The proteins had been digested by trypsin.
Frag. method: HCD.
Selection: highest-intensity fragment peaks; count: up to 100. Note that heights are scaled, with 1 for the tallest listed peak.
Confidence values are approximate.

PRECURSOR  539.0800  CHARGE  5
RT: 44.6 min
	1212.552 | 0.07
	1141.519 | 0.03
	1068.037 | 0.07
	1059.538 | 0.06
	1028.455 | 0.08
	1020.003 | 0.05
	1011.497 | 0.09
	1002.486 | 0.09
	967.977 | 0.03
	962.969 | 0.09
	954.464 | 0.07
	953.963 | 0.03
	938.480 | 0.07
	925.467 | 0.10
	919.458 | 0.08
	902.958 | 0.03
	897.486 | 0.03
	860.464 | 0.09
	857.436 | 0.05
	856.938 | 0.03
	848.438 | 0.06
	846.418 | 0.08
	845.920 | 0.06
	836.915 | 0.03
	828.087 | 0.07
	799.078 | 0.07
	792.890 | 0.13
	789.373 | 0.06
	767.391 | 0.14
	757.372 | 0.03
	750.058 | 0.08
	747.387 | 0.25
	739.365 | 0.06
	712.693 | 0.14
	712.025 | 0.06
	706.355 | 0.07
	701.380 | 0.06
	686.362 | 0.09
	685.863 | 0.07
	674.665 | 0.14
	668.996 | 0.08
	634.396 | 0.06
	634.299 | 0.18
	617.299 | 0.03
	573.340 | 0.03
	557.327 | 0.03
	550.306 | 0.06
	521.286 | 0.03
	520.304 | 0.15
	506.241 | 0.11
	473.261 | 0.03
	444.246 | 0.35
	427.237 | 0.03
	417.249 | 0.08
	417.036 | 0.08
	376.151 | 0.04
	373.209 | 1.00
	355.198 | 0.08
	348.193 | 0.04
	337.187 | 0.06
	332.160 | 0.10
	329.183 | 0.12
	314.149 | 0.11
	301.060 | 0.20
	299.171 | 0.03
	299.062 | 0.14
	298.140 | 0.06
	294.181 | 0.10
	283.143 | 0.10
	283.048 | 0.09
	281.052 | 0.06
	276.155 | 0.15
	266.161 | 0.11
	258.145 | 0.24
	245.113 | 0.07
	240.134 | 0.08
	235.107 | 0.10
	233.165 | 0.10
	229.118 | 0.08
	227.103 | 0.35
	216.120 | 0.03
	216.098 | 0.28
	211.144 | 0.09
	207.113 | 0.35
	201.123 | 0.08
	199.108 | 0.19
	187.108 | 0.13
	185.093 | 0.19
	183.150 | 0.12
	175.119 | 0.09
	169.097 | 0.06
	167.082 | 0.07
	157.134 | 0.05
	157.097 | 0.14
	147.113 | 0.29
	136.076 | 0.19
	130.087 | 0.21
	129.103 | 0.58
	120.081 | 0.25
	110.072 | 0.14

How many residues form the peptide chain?
24 residues in total.

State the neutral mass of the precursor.
First m/z − 1.00728, then × 5: 2690.364 Da.

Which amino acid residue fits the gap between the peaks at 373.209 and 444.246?
Spacing 71.037 -> alanine (A), residue mass 71.037.

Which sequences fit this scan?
{"LPSFLANVHKAYYQRSDGSLAPEK": "90%"}

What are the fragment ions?
y1 = 147.11 | y2 = 276.16 | y3 = 373.21 | y3^2 = 187.11 | y4 = 444.25 | y5 = 557.33 | y7 = 701.38 | y10 = 1059.54 | y13^2 = 757.37 | y14^2 = 792.89 | y15^2 = 856.94 | y16^2 = 925.47 | y16^3 = 617.30 | y19^3 = 712.03 | b2 = 211.14 | b16^2 = 938.48 | b19^2 = 1068.04 | b20^3 = 750.06 | y1-18 = 129.10 | y1-17 = 130.09 | y2-18 = 258.15 | y3-18 = 355.20 | b4-18 = 427.24 | a2 = 183.15 | internal-APE = 298.14 | internal-LAN = 299.17 | internal-PSF-18 = 314.15 | internal-GSLA = 329.18 | internal-PSF = 332.16 | internal-SFL = 348.19 | Imm-H = 110.07 | Imm-F = 120.08 | Imm-Y = 136.08 | y15^2+i = 857.44

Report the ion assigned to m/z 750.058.
The ion observed at m/z 750.058 is b20^3. It represents the first 20 residues (LPSFLANVHKAYYQRSDGSL), charge 3+.

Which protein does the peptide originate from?
N-acetylgalactosamine kinase (GALK2, Q01415), residues 417 to 440.

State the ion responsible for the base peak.
m/z 373.209 is assigned as y3, that is, the last 3 residues (PEK), charge 1+.

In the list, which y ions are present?
y1, y2, y3, y4, y5, y7, y10, y13, y14, y15, y16 and y19.